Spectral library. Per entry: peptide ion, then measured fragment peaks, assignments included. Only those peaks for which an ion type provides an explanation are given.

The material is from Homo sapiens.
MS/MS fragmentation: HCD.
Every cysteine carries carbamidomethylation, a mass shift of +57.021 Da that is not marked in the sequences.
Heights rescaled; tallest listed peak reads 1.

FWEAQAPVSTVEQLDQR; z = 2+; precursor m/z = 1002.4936
```text
159.0917 | 0.04 (imm(W))
175.1180 | 0.03 (y1)
200.1029 | 0.02 (AQ internal)
303.1757 | 0.26 (y2)
306.1591 | 0.12 (a2)
311.1347 | 0.04 (EAQ-H2O internal)
316.1284 | 0.04 (WE internal)
329.1441 | 0.02 (EAQ internal)
334.1542 | 0.30 (b2)
387.1640 | 0.02 (WEA internal)
418.2046 | 0.03 (y3)
463.1928 | 0.15 (b3)
531.2904 | 0.02 (y4)
534.2361 | 0.10 (b4)
636.3295 | 0.08 (y11^2)
659.3453 | 0.03 (y5)
662.2919 | 0.04 (b5)
715.3120 | 0.03 (b6-H2O)
733.3312 | 0.13 (b6)
788.3823 | 0.08 (y6)
988.4982 | 0.02 (y8)
1075.5377 | 0.09 (y9)
1271.6578 | 1.00 (y11)
1342.7013 | 0.32 (y12)
1453.7069 | 0.04 (y13-NH3)
1470.7499 | 0.08 (y13)
1541.7806 | 0.09 (y14)
1670.8363 | 0.03 (y15)
```
How sure: very strong

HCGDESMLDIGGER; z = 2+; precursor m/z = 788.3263
```text
110.0713 | 1.00 (imm(H))
175.1188 | 0.22 (y1)
229.1169 | 0.08 (LD internal)
298.0961 | 0.74 (b2)
342.2028 | 0.09 (LDI internal)
418.2026 | 0.31 (y4)
470.1402 | 0.10 (b4)
531.2892 | 0.66 (y5)
646.3160 | 0.07 (y6)
719.7977 | 0.18 (y13^2)
759.4116 | 0.09 (y7)
779.3214 | 0.10 (prec-H2O^2)
779.8269 | 0.28 (prec-NH3^2)
977.4672 | 0.29 (y9)
1045.3784 | 0.35 (b9)
1106.5161 | 0.24 (y10)
1278.5544 | 0.79 (y12)
1438.5839 | 0.46 (y13)
```
How sure: very strong

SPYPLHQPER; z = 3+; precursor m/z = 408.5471
```text
110.0722 | 0.53 (imm(H))
136.0765 | 0.65 (imm(Y))
157.0981 | 0.55 (a2)
175.1199 | 0.79 (y1)
185.0929 | 0.42 (b2)
233.1296 | 0.65 (PY-CO internal)
261.1252 | 0.25 (PY internal)
333.6714 | 0.70 (y5^2)
379.5352 | 0.24 (y9^3)
390.2140 | 0.24 (y6^2)
401.2162 | 0.84 (y3)
430.2264 | 0.19 (y7-NH3^2)
438.7397 | 1.00 (y7^2)
511.2653 | 0.17 (y4-H2O)
520.2729 | 0.49 (y8^2)
529.2751 | 0.47 (y4)
666.3345 | 0.46 (y5)
779.4243 | 0.15 (y6)
876.4785 | 0.19 (y7)
```
How sure: very strong